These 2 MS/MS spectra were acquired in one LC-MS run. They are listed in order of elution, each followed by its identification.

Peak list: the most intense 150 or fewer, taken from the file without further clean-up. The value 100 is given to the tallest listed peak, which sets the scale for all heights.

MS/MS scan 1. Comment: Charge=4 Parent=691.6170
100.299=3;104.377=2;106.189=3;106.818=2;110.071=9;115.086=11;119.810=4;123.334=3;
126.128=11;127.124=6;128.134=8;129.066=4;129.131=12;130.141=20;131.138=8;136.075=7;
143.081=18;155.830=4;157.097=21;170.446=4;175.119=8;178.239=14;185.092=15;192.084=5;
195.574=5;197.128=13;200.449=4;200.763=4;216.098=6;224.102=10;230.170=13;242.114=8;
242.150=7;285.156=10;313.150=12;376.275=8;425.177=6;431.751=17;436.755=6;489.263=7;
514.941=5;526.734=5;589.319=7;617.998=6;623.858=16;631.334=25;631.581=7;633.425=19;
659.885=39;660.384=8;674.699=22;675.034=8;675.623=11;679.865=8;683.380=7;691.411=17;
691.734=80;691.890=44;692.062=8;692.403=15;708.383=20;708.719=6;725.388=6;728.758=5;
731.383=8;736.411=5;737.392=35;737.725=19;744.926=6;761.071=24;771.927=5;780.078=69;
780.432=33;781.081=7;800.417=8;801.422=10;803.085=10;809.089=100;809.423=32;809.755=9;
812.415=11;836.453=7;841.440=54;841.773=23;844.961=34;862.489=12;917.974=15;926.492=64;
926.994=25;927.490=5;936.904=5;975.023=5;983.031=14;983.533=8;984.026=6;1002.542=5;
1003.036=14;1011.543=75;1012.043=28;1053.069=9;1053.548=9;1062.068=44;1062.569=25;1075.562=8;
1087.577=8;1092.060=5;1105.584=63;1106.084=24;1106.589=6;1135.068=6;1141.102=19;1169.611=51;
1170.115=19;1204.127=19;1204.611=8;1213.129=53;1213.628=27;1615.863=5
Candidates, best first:
1) AAVPSGASTGIYEALELRDNDK(tmt)TR	high, 99%
Modified residues: a TMT 6/10/11-plex tag on K22
Chemical formula: C115[13C]4H196N33[15N]O41
Error: -0.5 ppm
Intensity explained: 77%
Assignments: 115.086: a2, 126.128: reporter ion, 127.124: reporter ion, 128.134: reporter ion, 129.066: int(GA), 129.131: reporter ion, 130.141: reporter ion, 131.138: reporter ion, 136.075: imm. Y, 143.081: b2, 157.097: int(PS-CO), 175.119: y1, 185.092: int(PS), 197.128: int(VP), 216.098: int(SGA), 224.102: int(PSG-H2O), 230.170: intact tag, 242.114: int(PSG), 242.150: b3, 313.150: int(PSGA), 431.751: y5 2+, 489.263: y6 2+, 617.998: y13 3+, 623.858: y8 2+, 631.334: y21 4+, 631.581: y21 4+ 13C, 633.425: y3, 674.699: y15 3+, 675.034: y15 3+ 13C, 679.865: y9-NH3 2+, 708.383: y16 3+, 708.719: y16 3+ 13C, 736.411: y10-NH3 2+, 737.392: y17 3+, 737.725: y17 3+ 13C, 744.926: y10 2+, 761.071: y18 3+, 771.927: y11-NH3 2+, 780.078: y19 3+, 780.432: y11 2+, 809.089: y20 3+, 809.423: y20 3+ 13C, 809.755: y20 3+ 13C2, 836.453: y12-NH3 2+, 841.440: y21 3+, 841.773: y21 3+ 13C, 844.961: y12 2+, 862.489: y5, 917.974: y13-NH3 2+, 926.492: y13 2+, 926.994: y13 2+ 13C, 927.490: y13 2+ 13C2, 983.031: y14 2+, 983.533: y14 2+ 13C, 984.026: y14 2+ 13C2, 1002.542: y15-H2O 2+, 1003.036: y15-NH3 2+, 1011.543: y15 2+, 1012.043: y15 2+ 13C, 1053.069: y16-H2O 2+, 1053.548: y16-NH3 2+, 1062.068: y16 2+, 1062.569: y16 2+ 13C, 1105.584: y17 2+, 1106.084: y17 2+ 13C, 1106.589: y17 2+ 13C2, 1141.102: y18 2+, 1169.611: y19 2+, 1170.115: y19 2+ 13C, 1204.127: y20-H2O 2+, 1204.611: y20-NH3 2+, 1213.129: y20 2+, 1213.628: y20 2+ 13C

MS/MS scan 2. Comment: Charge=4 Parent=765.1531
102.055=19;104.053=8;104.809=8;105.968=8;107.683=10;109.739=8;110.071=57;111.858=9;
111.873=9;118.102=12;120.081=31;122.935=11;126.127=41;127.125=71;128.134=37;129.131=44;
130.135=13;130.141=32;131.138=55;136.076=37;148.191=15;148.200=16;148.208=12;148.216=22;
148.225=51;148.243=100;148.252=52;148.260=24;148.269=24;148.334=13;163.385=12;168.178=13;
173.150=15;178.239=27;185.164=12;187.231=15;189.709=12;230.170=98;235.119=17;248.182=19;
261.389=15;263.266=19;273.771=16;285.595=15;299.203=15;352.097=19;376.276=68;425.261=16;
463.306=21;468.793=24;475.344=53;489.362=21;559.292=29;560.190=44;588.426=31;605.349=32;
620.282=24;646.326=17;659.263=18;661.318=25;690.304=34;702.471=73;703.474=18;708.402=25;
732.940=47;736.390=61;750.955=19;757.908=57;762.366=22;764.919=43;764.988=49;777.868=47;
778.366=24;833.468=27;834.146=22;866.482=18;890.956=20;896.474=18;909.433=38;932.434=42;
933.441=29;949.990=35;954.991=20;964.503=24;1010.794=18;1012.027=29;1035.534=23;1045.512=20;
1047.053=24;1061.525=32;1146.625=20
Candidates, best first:
1) (tmt)-VFEMVEALQEHPRDPNQVLIGYSR via the M+1 peak	fairly high, 90%
Modified residues: a TMT 6/10/11-plex tag on the N-terminus
Chemical formula: C133[13C]4H215N36[15N]O40S
Intensity explained: 34%
Assignments: 102.055: imm. E, 104.053: imm. M, 110.071: imm. H, 120.081: imm. F, 126.127: reporter ion, 127.125: reporter ion, 128.134: reporter ion, 129.131: reporter ion, 130.135: reporter ion, 130.141: reporter ion, 131.138: reporter ion, 136.076: imm. Y, 230.170: intact tag, 605.349: b3, 708.402: y6, 736.390: b4, 757.908: y13 2+, 890.956: y15 2+, 954.991: y16 2+, 964.503: b6, 1035.534: b7, 1047.053: y18 2+, 1061.525: b16 2+, 1146.625: y10

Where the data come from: The sample was obtained from Felis catus. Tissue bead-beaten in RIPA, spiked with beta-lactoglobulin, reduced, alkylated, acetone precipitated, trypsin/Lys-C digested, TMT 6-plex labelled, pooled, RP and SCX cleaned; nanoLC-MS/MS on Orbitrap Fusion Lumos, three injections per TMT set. Conditions of this sample: material: kidney medulla. The protease here was trypsin. For these measurements the instrument was Orbitrap Fusion Lumos.